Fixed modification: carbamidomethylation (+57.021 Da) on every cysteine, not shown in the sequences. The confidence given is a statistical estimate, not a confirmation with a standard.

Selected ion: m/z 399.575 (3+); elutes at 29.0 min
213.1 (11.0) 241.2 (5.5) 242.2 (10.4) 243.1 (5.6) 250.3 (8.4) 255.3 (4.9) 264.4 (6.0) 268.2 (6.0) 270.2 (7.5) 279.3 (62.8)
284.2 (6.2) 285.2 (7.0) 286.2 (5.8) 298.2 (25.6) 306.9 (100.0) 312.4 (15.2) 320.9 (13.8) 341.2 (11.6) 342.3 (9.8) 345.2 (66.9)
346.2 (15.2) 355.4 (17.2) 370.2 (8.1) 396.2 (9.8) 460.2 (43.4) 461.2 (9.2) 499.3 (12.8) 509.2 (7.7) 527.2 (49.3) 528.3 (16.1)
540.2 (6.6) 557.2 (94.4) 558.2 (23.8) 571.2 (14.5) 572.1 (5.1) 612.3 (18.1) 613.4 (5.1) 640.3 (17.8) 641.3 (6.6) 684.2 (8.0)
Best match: RKLELPDGIR
Posterior probability: 99%
Bonds covered: 5 of 9; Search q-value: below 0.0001; Protein match: Large ribosomal subunit protein bL9 (rplI, P37437); Neutral mass: 1195.703 Da; Residues whose order the peaks leave open: R1-K2, L3-E4, G8-R10
Marked peaks: 557.2 is y5+, 345.2 is y3+, 279.3 is y5++, 527.2 is b4+, 460.2 is y4+, 558.2 is y5+ iso1, 640.3 is b5+, 528.3 is b4+ iso1, 320.9 is b5++, 499.3 is a4+, 461.2 is y4+ iso1, 370.2 is a3+, 509.2 is b4-H2O+, 285.2 is b2+, 540.2 is y5-NH3+, 641.3 is b5+ iso1

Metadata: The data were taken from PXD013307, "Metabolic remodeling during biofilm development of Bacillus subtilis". The sample analysed here came from Bacillus subtilis subsp. subtilis NCIB 3610 = ATCC 6051 = DSM 10. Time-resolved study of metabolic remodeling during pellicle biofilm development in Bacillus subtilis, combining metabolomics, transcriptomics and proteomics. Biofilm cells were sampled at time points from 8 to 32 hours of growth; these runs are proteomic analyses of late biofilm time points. The sample: strain: NCIB 3610; material: pellicle biofilm cells; time: 32 h. Proteolytic enzyme: trypsin. Fragment ions were generated by HCD. Fragment tolerance: 0.5 m/z.